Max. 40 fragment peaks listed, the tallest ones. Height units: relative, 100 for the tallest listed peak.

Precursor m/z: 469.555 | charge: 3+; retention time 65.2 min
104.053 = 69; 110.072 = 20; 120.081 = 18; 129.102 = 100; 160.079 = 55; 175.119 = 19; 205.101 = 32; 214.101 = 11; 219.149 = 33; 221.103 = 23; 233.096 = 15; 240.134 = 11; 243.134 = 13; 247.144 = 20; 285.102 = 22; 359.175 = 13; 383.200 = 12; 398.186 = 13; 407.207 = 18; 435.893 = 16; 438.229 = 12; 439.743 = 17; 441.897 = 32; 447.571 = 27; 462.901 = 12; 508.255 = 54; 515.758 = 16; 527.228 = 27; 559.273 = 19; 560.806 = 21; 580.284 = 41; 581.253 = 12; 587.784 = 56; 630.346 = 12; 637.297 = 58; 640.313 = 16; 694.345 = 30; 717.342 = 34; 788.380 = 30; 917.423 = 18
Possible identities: {"MTGSLEAHSNGFR": "high, 99%"}
Mods: none
Bonds covered: 8 of 12
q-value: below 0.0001
Taxon: Drosophila melanogaster
Annotated peaks: 104.05 imm(M); 110.07 imm(H); 120.08 imm(F); 175.12 y1; 205.10 a2; 233.10 b2; 359.18 y6^2+; 515.76 y9^2+; 559.27 y10^2+; 580.28 y5; 587.78 y11^2+; 717.34 y6; 788.38 y7; 917.42 y8
Likely interfering peptide: M(+15.99)HLELKETMTR, charge 3, m/z 468.90; its peaks: 285.10 b2; 398.19 b3; 407.21 y3; 508.26 y4; 527.23 b4; 637.30 y5; 640.31 b5

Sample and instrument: Source organism: Drosophila melanogaster. Sample conditions: strain: S2R+; material: cells; genotype: control knockdown (lacZ dsRNA). Proteolysis: trypsin. Fragmentation by HCD; spectra measured on Q Exactive Plus.